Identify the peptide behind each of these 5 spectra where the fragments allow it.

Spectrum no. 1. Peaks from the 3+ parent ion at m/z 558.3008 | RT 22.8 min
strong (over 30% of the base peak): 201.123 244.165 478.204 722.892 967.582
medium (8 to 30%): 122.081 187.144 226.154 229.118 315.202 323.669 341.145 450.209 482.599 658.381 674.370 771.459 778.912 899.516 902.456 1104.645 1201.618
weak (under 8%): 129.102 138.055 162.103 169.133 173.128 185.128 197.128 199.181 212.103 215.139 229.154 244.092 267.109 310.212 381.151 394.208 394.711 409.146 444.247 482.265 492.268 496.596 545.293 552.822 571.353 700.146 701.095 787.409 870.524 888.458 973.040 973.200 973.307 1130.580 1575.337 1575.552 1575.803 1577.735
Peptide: VEPNEHPVLLTEAPK [0.99]
PTMs: none
Protein match: Actin (SS50377_15845, V6LIA4)
Location: 97-111
Protein's organism: Spironucleus salmonicida
Order not shown by the fragments: N4-E5, P14-K15
Fragment annotation: {"y2 +PK": 244.17, "y3 +A": 315.20, "y4 +E": 444.25, "y5 +T": 545.29, "y6 +L": 658.38, "y7 +L": 771.46, "y8 +V": 870.52, "y9 +P": 967.58, "y10 +H": 1104.65, "y10^2": 552.82, "y12^2 +NE": 674.37, "y13^2 +P": 722.89, "y13^3": 482.27, "y14^2 +E": 787.41, "b2 +VE": 229.12, "y1-H2O": 129.10, "y2-H2O": 226.15, "a2": 201.12, "PV-CO internal": 169.13, "LT-CO internal": 187.14, "PV internal": 197.13, "PN internal": 212.10, "LT internal": 215.14, "NE internal": 244.09, "EH internal": 267.11, "PVL internal": 310.21, "EPN internal": 341.15, "NEH internal": 381.15, "PNEH internal": 478.20}

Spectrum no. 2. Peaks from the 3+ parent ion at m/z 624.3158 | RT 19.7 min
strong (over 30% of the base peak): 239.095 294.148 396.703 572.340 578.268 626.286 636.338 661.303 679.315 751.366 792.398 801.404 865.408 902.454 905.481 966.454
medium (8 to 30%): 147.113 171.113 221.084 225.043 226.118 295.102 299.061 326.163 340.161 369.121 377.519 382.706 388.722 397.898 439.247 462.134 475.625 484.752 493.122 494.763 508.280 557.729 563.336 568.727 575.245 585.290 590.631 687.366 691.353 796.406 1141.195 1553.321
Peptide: TPQNTHLITNDGATIM(ox)K [0.99]
PTMs: oxidation on M16
Protein match: TCP-1 chaperonin subunit alpha (SS50377_18986, V6LAZ6)
Location: 44-60
Protein's organism: Spironucleus salmonicida
Order not shown by the fragments: P2-H6, G12-A13, T14-I15
Fragment annotation: {"y1 +K": 147.11, "y2 +M(ox)": 294.15, "y4 +TI": 508.28, "y6 +GA": 636.34, "y7 +D": 751.37, "y8 +N": 865.41, "y9 +T": 966.45, "y16^3": 590.63, "b6": 679.32, "b6^2": 340.16, "b7 +L": 792.40, "b7^2": 396.70, "b8 +I": 905.48, "y6-CH4SO": 572.34, "y7-CH4SO": 687.37, "y8-CH4SO": 801.40, "y9-CH4SO": 902.45, "b6-H2O": 661.30, "b9-H2O^2": 494.76, "a2": 171.11, "PQ internal": 226.12, "PQNTH internal": 578.27, "PQNTHL internal": 691.35}

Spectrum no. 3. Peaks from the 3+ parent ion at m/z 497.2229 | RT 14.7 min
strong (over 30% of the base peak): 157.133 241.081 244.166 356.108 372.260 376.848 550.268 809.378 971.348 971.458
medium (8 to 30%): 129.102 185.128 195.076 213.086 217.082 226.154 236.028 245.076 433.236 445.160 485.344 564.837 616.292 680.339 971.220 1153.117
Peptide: EEDEEDEEIKPK [0.90]
PTMs: none
Protein match: Radial spokehead-like protein (SS50377_16655, V6LH27)
Location: 459-470
Protein's organism: Spironucleus salmonicida
Order not shown by the fragments: D3-E8, P11-K12
Fragment annotation: {"y2 +PK": 244.17, "y3 +K": 372.26, "y4 +I": 485.34, "y10^2": 616.29, "y1-H2O": 129.10, "y2-H2O": 226.15, "y9-NH3^2": 550.27, "b2-H2O": 241.08, "b3-H2O": 356.11}

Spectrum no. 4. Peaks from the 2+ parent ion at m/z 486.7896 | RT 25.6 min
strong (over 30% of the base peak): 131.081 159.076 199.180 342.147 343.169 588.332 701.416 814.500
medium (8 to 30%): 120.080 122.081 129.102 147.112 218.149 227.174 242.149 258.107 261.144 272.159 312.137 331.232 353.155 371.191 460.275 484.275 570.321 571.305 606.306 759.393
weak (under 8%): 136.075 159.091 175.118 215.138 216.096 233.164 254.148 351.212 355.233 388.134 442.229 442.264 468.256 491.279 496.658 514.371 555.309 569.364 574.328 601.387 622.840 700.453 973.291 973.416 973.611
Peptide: SALLQEIAK [0.99]
PTMs: none
Protein match: Dynein heavy chain (SS50377_10599, V6M6R8)
Location: 865-873
Protein's organism: Spironucleus salmonicida
Order not shown by the fragments: S1-A2
Fragment annotation: {"y1 +K": 147.11, "y2 +A": 218.15, "y3 +I": 331.23, "y4 +E": 460.28, "y5 +Q": 588.33, "y6 +L": 701.42, "y6^2": 351.21, "y7 +L": 814.50, "b2 +SA": 159.08, "b3 +L": 272.16, "y1-H2O": 129.10, "y4-H2O": 442.26, "y5-H2O": 570.32, "y5-NH3": 571.31, "b3-H2O": 254.15, "a2": 131.08, "LL-CO internal": 199.18, "LL internal": 227.17, "LQ internal": 242.15, "QE internal": 258.11, "LLQ internal": 355.23, "LQE internal": 371.19, "QEIA internal": 442.23, "LLQE internal": 484.28}

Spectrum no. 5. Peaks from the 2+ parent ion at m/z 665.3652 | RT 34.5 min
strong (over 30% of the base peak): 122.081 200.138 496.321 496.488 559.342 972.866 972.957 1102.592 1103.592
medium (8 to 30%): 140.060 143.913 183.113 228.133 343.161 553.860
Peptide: NLDLDSIIAEVK [0.70]
Fragment annotation: {"y5": 559.34, "y10": 1102.59, "b2 +NL": 228.13, "b3 +D": 343.16, "a2": 200.14}

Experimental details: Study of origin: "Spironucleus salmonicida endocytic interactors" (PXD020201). Species: Spironucleus salmonicida. Enzyme: trypsin. Recorded on Orbitrap Fusion Lumos.